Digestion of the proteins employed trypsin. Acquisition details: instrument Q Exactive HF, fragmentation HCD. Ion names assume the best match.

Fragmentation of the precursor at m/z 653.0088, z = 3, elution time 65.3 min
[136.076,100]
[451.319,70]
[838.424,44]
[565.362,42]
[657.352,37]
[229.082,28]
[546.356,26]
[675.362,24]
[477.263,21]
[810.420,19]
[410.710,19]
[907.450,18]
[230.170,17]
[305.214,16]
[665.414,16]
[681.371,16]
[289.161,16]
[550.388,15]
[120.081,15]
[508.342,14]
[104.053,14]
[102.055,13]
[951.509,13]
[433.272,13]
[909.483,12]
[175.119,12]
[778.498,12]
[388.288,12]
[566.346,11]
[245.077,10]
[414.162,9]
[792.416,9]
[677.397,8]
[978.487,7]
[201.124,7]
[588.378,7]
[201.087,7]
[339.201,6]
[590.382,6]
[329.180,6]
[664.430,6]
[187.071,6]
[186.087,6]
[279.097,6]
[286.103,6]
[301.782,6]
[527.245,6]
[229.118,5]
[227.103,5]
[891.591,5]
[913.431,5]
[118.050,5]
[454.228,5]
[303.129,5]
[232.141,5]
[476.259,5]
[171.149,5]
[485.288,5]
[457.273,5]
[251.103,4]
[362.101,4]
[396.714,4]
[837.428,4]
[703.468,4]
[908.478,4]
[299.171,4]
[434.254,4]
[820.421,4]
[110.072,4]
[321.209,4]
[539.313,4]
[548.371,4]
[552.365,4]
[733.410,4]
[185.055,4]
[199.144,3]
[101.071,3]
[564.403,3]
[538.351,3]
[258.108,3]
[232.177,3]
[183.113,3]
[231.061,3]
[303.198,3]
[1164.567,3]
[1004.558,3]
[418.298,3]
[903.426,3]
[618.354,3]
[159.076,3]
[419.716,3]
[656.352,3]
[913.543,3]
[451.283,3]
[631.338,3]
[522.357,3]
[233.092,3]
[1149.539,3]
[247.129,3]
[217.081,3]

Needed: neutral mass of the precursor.
Taking the proton mass 1.00728 off the m/z and then multiplying by 3 gives 1956.005 Da.

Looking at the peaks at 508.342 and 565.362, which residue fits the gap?
Gap of 57.020 observed, consistent with residue mass 57.021 for glycine (G).

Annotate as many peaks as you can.
451.319: y1+ +K[TMTpro], 508.342: y2+ +G, 565.362: y3+ +G, 664.430: y4+ +V, 433.272: b1+ +[TMTpro]-Q, 546.356: b2+ +L, 677.397: b3+ +M, 907.450: b5+ +DD, 978.487: b6+ +A, 258.108: internal DAA, 362.101: internal MDD, 101.071: imm Q, 102.055: imm E, 104.053: imm M, 305.214: whole tag

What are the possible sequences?
1. [TMTpro]-QLMDDAADEVGGK[TMTpro]	99%